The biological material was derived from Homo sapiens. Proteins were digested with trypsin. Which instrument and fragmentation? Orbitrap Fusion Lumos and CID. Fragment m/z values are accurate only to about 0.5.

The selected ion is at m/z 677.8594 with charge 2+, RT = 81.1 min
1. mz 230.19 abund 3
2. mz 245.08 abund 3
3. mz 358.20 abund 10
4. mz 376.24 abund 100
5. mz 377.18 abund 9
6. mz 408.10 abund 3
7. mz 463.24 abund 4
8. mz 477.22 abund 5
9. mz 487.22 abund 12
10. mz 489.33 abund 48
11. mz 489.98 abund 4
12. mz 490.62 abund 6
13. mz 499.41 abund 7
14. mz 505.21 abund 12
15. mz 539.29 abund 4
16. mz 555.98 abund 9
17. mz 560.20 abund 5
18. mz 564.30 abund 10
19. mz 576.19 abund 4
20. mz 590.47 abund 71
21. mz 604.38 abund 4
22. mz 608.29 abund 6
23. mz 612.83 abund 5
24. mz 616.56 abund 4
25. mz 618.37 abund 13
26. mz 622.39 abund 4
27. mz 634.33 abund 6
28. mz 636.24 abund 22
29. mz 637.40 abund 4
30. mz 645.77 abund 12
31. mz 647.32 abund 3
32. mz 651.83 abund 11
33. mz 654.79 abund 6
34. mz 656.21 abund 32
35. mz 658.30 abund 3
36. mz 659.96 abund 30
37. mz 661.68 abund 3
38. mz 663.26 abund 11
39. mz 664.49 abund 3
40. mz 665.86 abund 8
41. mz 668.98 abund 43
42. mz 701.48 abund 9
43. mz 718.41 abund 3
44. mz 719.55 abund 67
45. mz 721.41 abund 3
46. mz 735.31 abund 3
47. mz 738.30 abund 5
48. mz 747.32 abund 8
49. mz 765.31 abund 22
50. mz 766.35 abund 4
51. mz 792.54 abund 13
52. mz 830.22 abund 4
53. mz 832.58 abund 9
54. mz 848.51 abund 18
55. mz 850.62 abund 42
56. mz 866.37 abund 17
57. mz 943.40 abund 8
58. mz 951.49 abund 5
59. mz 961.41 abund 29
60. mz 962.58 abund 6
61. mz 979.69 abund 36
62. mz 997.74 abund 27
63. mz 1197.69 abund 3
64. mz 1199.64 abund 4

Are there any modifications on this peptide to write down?
Yes, report a TMT 6/10/11-plex tag on K9.

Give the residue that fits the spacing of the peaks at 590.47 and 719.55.
The interval measures 129.08 and matches glutamate (E), residue mass 129.04.

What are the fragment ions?
245.08 b2
358.20 b3
376.24 y1
377.18 y1 M+1
477.22 a4
487.22 b4-H2O
489.33 y2
499.41 y6²⁺
505.21 b4
555.98 y7²⁺
590.47 y3
608.29 a5
618.37 b5-H2O
636.24 b5
637.40 b5 M+1
668.98 precursor-H2O²⁺
701.48 y4-H2O
719.55 y4
747.32 b6-H2O
765.31 b6
766.35 b6 M+1
832.58 y5-H2O
848.51 b7-H2O
850.62 y5
866.37 b7
951.49 a8
961.41 b8-H2O
962.58 b8-H2O M+1
979.69 b8
997.74 y6

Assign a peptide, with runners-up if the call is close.
EDIFMETLK[+229.1629]
Reliability: near certain, 99%

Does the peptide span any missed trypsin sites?
No missed sites.

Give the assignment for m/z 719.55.
m/z 719.55: y4, the last 4 residues (ETLK), charge 1+.

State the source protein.
Zinc-alpha-2-glycoprotein (AZGP1, P25311), residues 94 to 102.